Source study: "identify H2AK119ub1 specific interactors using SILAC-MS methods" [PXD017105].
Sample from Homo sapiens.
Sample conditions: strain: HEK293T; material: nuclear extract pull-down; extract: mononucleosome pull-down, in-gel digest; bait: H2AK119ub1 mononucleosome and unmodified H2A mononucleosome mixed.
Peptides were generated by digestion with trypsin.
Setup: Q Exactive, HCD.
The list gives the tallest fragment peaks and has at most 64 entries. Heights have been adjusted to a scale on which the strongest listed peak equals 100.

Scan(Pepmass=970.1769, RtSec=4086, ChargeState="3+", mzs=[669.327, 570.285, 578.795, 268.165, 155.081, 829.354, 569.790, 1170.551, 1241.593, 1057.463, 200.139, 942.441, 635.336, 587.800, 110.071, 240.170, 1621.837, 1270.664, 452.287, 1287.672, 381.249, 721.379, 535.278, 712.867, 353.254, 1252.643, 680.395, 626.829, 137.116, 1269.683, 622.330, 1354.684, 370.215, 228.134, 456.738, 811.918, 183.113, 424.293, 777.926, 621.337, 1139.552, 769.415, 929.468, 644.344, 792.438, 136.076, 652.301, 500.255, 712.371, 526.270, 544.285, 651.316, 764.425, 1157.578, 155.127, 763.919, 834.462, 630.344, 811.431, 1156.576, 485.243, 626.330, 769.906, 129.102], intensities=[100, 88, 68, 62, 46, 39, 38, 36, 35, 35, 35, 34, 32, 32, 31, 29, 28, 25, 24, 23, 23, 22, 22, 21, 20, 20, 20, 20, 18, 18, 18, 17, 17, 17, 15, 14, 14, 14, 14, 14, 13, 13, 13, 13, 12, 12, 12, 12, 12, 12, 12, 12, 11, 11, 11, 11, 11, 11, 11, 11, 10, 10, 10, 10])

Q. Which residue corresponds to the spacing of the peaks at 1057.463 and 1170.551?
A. Spacing 113.088 -> leucine or isoleucine (L/I), residue mass 113.084.

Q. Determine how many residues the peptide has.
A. Its length is 28 residues.

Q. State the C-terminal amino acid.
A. That is lysine (K).

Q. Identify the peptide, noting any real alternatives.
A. {"QVASHVGLHSASIPGILALDLC[Carbamidomethyl]PSDTNK[Label:13C(6)15N(2)]": 0.99}

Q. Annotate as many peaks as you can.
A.
- 155.13: y1
- 370.22: y3
- 485.24: y4
- 669.33: y6
- 829.35: y7
- 942.44: y8
- 1057.46: y9
- 1170.55: y10
- 1241.59: y11
- 1354.68: y12
- 1621.84: y15
- 811.43: y15^2
- 228.13: b2
- 622.33: b6
- 792.44: b8
- 544.29: b11^2
- 587.80: b12^2
- 1287.67: b13
- 644.34: b13^2
- 721.38: b15^2
- 777.93: b16^2
- 834.46: b17^2
- 137.12: y1-18
- 651.32: y6-18
- 652.30: y6-17
- 456.74: b9-17^2
- 500.26: b10-17^2
- 535.28: b11-18^2
- 1156.58: b12-18
- 1157.58: b12-17
- 578.80: b12-18^2
- 1269.68: b13-18
- 1270.66: b13-17
- 635.34: b13-18^2
- 712.37: b15-18^2
- 712.87: b15-17^2
- 769.42: b16-17^2
- 200.14: a2
- 155.08: int PG
- 268.17: int IPG
- 381.25: int IPGI
- 452.29: int PGILA
- 110.07: immonium H

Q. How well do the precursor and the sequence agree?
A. Calculated m/z 970.1741 implies an error of +2.9 ppm.

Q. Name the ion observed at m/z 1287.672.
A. m/z 1287.672 = b13; the first 13 residues (QVASHVGLHSASI), charge 1+.

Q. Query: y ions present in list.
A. y1, y3, y4, y6, y7, y8, y9, y10, y11, y12 and y15.

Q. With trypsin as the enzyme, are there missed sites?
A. None present.